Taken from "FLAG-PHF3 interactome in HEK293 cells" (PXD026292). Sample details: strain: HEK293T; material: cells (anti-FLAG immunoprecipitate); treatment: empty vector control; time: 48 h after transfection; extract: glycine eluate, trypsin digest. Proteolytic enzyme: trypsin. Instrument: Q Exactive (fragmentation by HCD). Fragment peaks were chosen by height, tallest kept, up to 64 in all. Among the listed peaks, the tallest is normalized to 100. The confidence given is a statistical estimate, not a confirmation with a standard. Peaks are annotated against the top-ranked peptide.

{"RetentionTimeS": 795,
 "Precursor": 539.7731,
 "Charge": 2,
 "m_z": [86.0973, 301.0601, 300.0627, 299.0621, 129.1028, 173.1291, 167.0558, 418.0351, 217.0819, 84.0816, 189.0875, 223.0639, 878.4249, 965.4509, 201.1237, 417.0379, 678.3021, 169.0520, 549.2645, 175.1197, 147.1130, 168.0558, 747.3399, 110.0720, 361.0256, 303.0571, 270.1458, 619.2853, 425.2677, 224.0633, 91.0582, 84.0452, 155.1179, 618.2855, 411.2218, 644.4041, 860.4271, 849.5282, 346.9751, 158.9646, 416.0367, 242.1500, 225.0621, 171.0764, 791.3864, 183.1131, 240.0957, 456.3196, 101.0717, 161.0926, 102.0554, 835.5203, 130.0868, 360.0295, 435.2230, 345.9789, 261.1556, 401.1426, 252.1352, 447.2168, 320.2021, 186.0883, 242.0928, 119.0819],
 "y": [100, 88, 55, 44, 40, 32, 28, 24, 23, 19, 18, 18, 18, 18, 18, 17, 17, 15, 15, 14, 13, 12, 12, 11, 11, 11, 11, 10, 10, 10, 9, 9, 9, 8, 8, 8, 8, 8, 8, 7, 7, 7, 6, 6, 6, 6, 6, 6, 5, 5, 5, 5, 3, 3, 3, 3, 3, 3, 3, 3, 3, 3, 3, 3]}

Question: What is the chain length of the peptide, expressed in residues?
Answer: The peptide has 10 residues.

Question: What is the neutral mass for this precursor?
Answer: 1077.532 Da, obtained as 2 × (m/z − 1.00728).

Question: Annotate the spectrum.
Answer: y1 at 147.11 | y2 at 261.16 | y4 at 435.22 | y5 at 549.26 | y6 at 678.30 | y7 at 791.39 | y8 at 878.42 | y9 at 965.45 | b2 at 201.12 | y1-18 at 129.10 | y1-17 at 130.09 | y8-18 at 860.43 | b2-18 at 183.11 | b3-18 at 270.15 | a2 at 173.13 | imm(E-18) at 84.05 | imm(K-17) at 84.08 | imm(L/I) at 86.10 | imm(E) at 102.06

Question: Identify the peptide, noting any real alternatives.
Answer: {"LSSLENSSNK": "99%"}

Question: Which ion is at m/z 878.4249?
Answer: m/z 878.4249 = y8; the last 8 residues (SLENSSNK), charge 1+.

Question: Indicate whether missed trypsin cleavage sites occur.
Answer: Zero.

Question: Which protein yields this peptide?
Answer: Methylcytosine dioxygenase TET2 (TET2, Q6N021), residues 1479 to 1488.